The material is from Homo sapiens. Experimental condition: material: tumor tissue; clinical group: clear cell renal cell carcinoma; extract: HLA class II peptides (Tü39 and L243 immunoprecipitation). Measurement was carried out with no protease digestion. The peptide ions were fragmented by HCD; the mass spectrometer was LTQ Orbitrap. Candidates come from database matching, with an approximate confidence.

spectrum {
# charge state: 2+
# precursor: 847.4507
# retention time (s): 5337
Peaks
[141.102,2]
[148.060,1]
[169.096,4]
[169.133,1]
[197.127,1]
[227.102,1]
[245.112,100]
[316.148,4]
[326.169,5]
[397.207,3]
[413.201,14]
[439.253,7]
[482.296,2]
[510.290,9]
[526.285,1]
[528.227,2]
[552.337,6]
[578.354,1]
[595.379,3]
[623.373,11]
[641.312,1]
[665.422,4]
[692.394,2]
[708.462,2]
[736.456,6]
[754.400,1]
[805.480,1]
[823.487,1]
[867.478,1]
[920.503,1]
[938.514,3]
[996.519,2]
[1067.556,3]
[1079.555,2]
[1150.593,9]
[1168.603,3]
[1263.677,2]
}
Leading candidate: APVELILSDETLPAPE
Conf.: near certain
Runners-up: none found
Calculated monoisotopic mass: 1692.8822 Da
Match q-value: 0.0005
Organism: Homo sapiens
Fragment assignments:
y1 +E 148.060
y2 +P 245.112
y3 +A 316.148
y4 +P 413.201
y5 +L 526.285
b2 +AP 169.096
b4 +VE 397.207
b5 +L 510.290
b6 +I 623.373
b7 +L 736.456
b8 +S 823.487
b9 +D 938.514
b10 +E 1067.556
b11 +T 1168.603
y2-H2O 227.102
b8-H2O 805.480
b9-H2O 920.503
b11-H2O 1150.593
b12-H2O 1263.677
a2 141.102
a5 482.296
a6 595.379
a7 708.462
internal-PV-CO 169.133
internal-PV 197.127
internal-PVE 326.169
internal-PVEL 439.253
internal-PVELI 552.337
internal-PVELIL 665.422